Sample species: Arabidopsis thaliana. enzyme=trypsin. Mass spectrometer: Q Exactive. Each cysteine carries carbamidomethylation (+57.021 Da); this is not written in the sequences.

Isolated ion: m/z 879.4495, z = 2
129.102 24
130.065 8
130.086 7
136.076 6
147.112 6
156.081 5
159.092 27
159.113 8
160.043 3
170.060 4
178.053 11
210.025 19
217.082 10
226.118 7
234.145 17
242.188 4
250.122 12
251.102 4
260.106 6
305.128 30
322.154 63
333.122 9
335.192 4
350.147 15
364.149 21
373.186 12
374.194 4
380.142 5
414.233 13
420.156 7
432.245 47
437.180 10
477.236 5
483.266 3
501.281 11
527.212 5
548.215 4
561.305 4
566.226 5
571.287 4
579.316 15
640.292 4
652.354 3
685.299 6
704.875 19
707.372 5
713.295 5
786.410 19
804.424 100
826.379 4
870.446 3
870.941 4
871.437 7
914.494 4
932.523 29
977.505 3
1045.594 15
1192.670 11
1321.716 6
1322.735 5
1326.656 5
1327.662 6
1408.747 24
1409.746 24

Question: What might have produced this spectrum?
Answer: WYSEFLKPQFPTSK
Confidence in the match: 99%
Close rivals: none found

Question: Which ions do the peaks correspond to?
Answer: 147.112 [y1]; 234.145 [y2]; 335.192 [y3]; 432.245 [y4]; 579.316 [y5]; 707.372 [y6]; 804.424 [y7]; 932.523 [y8]; 1045.594 [y9]; 1192.670 [y10]; 1321.716 [y11]; 1408.747 [y12]; 704.875 [y12 2+]; 786.410 [y13 2+]; 350.147 [b2]; 437.180 [b3]; 566.226 [b4]; 713.295 [b5]; 826.379 [b6]; 1326.656 [b10]; 129.102 [y1-H2O]; 130.086 [y1-NH3]; 414.233 [y4-H2O]; 561.305 [y5-H2O]; 652.354 [y11-H2O 2+]; 548.215 [b4-H2O]; 322.154 [a2]; 685.299 [a5]; 870.446 [precursor-H2O 2+]; 870.941 [precursor-NH3 2+]; 217.082 [internal SE]; 226.118 [internal PQ]; 242.188 [internal LK]; 251.102 [internal YS]; 364.149 [internal SEF]; 373.186 [internal PQF]; 380.142 [internal YSE]; 477.236 [internal SEFL]; 501.281 [internal KPQF]; 527.212 [internal YSEF]; 571.287 [internal PQFPT]; 136.076 [immonium Y]; 159.092 [immonium W]; 871.437 [precursor-NH3 2+ M+1]; 1327.662 [b10 M+1]; 1409.746 [y12 M+1]